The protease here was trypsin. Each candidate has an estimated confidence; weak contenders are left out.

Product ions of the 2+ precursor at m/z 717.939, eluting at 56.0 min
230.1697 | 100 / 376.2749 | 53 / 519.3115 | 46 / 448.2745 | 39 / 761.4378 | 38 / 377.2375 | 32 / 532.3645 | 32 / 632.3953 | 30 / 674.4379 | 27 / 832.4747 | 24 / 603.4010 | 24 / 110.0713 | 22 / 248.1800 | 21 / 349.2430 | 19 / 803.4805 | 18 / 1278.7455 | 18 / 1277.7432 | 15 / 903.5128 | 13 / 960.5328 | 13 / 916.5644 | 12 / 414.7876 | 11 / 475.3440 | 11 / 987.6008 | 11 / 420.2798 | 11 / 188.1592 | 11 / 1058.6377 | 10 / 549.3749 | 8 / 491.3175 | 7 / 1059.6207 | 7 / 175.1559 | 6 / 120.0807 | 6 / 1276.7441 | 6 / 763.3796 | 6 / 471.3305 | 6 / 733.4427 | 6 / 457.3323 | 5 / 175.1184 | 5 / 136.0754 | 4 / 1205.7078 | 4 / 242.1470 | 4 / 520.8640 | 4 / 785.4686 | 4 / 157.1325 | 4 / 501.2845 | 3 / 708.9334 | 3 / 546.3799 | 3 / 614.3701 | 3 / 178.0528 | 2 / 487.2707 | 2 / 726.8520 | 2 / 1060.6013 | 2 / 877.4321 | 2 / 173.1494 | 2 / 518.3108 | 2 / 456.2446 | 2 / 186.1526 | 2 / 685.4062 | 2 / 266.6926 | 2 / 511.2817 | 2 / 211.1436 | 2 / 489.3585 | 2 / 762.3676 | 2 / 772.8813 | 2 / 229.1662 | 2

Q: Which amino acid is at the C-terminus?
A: K = lysine.

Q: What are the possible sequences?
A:
#1 (tmt)-FAALEAAGVK(tmt) (very high, 99%)

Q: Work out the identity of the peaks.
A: 120.08 (Imm-F); 230.17 (tag ion); 349.24 (a1); 376.27 (y1); 377.24 (b1); 420.28 (a2); 448.27 (b2); 457.33 (y2-H2O); 475.34 (y2); 491.32 (a3); 519.31 (b3); 532.36 (y3); 603.40 (y4); 632.40 (b4); 674.44 (y5); 708.93 (p-H2O²⁺); 733.44 (a5); 761.44 (b5); 785.47 (y6-H2O); 803.48 (y6); 832.47 (b6); 903.51 (b7); 916.56 (y7); 960.53 (b8); 987.60 (y8); 1058.64 (y9)